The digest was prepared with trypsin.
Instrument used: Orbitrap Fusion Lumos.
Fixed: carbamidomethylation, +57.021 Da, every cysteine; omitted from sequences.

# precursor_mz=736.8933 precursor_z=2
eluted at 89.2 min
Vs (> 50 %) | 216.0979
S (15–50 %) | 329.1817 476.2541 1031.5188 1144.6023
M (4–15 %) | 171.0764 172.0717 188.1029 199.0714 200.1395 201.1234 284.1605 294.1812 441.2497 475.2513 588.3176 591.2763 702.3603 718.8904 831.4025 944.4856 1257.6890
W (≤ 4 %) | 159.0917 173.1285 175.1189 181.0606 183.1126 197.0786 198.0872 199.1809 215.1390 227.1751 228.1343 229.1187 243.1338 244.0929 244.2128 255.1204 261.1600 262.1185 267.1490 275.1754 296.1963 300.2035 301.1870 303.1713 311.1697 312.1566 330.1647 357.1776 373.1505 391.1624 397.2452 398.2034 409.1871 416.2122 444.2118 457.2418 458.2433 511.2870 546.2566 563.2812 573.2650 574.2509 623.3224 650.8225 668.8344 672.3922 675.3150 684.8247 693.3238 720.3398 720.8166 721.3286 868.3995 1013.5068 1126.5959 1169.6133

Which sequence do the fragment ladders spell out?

The neutral mass of the precursor (m/z 736.8933, 2+) is 1471.772 Da.

Take water plus a proton (19.018) as the start and read the y series from the C-terminus:
y2 294.1812: +275.1634 = a gap consistent with F + K
y3 441.2497: +147.0685 = F
y4 588.3176: +147.0679 = F
y5 702.3603: +114.0427 = N
y6 831.4025: +129.0422 = E
y7 944.4856: +113.0831 = L/I
y8 1031.5188: +87.0332 = S
y9 1144.6023: +113.0835 = L/I
y10 1257.6890: +113.0867 = L/I
The last y ion falls 215.09 short of MH+, which corresponds to a gap consistent with N + T, or Q + S

Stepping through the b ions from the N-terminus, beginning from a proton (1.007):
b2 216.0979: +215.0906 = a gap consistent with N + T, or Q + S
b3 329.1817: +113.0838 = L/I

What the steps support is <215.0906>LLSLENFF<275.1634>; they leave the rest open. L = Leu or Ile.

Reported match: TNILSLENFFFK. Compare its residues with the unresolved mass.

215.0906 Da is TN, whose residues add up to 215.091.
275.1634 Da is FK, whose residues add up to 275.163.
The whole peptide comes to 1471.771 Da, against 1471.772 measured.

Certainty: firm
Peak annotations:
y2	294.1812
y3	441.2497
y4	588.3176
y5	702.3603
y6	831.4025
y7	944.4856
y8	1031.5188
y9	1144.6023
y10	1257.6890
b2	216.0979
b3	329.1817
y8-H2O	1013.5068
y9-H2O	1126.5959
b2-H2O	198.0872
b2-NH3	199.0714
b3-H2O	311.1697
b3-NH3	312.1566
b5-H2O	511.2870
a2	188.1029
a3	301.1870
internal LS-CO	173.1285
internal LS-H2O	183.1126
internal IL-CO	199.1809
internal NI-CO	200.1395
internal LS	201.1234
internal LE-CO	215.1390
internal IL	227.1751
internal NI	228.1343
internal LE	243.1338
internal EN	244.0929
internal NF	262.1185
internal SLE	330.1647
internal LEN	357.1776
internal ENF-H2O	373.1505
internal ENF	391.1624
internal NFF	409.1871
internal SLEN	444.2118